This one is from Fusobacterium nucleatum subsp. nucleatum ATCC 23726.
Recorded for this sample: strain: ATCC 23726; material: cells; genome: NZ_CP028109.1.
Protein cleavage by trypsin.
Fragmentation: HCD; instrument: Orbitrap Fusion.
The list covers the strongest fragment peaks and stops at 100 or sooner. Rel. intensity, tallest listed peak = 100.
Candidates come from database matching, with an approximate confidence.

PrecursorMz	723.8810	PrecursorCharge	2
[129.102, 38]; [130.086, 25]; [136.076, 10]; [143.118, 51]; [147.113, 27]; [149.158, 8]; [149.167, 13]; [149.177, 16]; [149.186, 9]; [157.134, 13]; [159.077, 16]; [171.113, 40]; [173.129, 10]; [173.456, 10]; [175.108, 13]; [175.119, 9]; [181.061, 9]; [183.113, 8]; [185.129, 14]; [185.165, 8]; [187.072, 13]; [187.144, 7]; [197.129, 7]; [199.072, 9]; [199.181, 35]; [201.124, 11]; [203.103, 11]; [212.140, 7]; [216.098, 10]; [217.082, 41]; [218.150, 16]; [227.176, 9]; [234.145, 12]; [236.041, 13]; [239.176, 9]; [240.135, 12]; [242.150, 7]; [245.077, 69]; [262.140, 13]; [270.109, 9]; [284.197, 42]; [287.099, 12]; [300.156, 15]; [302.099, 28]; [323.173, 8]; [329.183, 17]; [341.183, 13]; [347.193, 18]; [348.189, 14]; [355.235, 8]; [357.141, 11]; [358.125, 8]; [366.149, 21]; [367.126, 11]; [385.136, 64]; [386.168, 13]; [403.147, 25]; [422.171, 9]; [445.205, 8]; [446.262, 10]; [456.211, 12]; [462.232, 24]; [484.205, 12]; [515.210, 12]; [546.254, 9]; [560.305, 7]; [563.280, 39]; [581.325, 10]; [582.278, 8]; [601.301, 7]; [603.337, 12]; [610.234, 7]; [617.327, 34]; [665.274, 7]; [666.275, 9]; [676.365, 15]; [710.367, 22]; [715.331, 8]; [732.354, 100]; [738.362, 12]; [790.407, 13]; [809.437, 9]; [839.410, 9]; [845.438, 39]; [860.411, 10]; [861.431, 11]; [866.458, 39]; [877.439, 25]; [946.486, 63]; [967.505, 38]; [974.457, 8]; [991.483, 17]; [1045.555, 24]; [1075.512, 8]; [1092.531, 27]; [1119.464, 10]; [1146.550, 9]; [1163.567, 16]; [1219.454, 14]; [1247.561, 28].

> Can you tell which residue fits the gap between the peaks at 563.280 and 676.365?
Difference 113.085, in line with leucine or isoleucine (L/I) (residue mass 113.084).

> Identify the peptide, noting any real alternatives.
GILATNSNLTNNSK (99%)

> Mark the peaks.
129.102	y1-H2O
130.086	y1-NH3
143.118	a2
147.113	y1
171.113	b2
234.145	y2
284.197	b3
329.183	int. NLT
348.189	y3
355.235	b4
445.205	y4-NH3
462.232	y4
546.254	y5-NH3
563.280	y5
676.365	y6
790.407	y7
860.411	y8-NH3
877.439	y8
974.457	y9-NH3
991.483	y9
1075.512	y10-NH3
1092.531	y10
1146.550	y11-NH3
1163.567	y11

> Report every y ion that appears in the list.
y1, y2, y3, y4, y5, y6, y7, y8, y9, y10 and y11.

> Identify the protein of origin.
Outer membrane autotransporter barrel domain protein (HMPREF0397_0489, D5RBA4), residues 2783 to 2796.

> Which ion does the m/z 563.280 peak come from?
What appears at m/z 563.280 is y5, namely the last 5 residues (TNNSK), charge 1+.